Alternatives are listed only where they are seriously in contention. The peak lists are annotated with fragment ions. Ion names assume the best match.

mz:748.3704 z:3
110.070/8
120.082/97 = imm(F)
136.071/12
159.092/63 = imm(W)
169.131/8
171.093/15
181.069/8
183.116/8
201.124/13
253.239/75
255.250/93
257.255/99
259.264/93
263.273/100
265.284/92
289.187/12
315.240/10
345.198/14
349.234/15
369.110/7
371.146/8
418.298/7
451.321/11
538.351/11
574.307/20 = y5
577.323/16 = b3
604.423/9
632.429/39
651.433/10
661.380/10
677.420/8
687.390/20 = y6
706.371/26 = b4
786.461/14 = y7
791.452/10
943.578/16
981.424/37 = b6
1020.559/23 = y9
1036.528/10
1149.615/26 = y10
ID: (+304.21)-GTNEC(+57.02)DIESFVLGVWGR (prob. 99%)
Error: -5.3 ppm
Bonds covered: 8 of 16
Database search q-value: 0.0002
Protein match: Tubulointerstitial nephritis antigen-like (Tinagl1, G3H1W4)
Organism: Cricetulus griseus
Observed mass: 2242.089 Da
Order taken from the database: G1-N3, C5-D6, S9-F10, G13-R17

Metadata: Organism of origin: Cricetulus griseus. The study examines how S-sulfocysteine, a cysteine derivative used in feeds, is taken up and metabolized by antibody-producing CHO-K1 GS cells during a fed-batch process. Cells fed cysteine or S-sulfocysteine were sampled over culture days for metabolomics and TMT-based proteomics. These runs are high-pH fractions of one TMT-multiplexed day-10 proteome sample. Conditions of this sample: run type: fraction series; strain: CHO-K1 GS; material: cells; extract: tryptic peptides, high pH reversed-phase fraction; fraction: fraction 3. Protease for the digest: trypsin. Measurements were performed with timsTOF Pro as the instrument.